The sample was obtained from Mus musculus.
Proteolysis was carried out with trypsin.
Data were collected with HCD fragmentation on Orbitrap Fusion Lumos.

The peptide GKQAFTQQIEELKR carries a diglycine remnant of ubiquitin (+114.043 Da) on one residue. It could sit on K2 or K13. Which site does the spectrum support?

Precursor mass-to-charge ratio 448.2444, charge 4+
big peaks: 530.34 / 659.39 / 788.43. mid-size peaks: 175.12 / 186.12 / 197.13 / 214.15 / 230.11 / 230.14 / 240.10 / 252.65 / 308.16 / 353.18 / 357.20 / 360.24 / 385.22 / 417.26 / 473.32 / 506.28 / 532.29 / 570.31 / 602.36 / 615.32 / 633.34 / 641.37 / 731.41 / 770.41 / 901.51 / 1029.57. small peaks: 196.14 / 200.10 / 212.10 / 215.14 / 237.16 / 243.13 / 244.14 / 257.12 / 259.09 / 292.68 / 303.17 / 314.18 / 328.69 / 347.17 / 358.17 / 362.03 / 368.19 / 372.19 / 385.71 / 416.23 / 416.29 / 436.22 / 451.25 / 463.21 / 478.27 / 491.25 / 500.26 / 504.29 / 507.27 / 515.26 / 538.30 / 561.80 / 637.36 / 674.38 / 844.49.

The signal assigned to y3 at 530.34, y4 at 659.39 and y5 at 788.43 is compatible with K13 and not with K2. With the modification at K13, the peptide reads GKQAFTQQIEELK[+114.0429]R.

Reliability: very strong, 99%
Fragment ions: y1 175.12; b2 186.12; int QA 200.10; int TQ-H2O 212.10; int IE-CO 215.14; int TQ 230.11; int IE 243.13; int QQ 257.12; int EE 259.09; b6-H2O^2 308.16; b3 314.18; int QAF 347.17; int TQQ 358.17; b4-NH3 368.19; b7-H2O^2 372.19; b4 385.22; y5-H2O^2 385.71; y2 417.26; b8-H2O^2 436.22; a5 504.29; y7-H2O^2 506.28; b5-NH3 515.26; y3 530.34; b5 532.29; y8-H2O^2 570.31; b6-H2O 615.32; b6 633.34; y4-H2O 641.37; y4 659.39; y5-H2O 770.41; y5 788.43; y6 901.51; y7 1029.57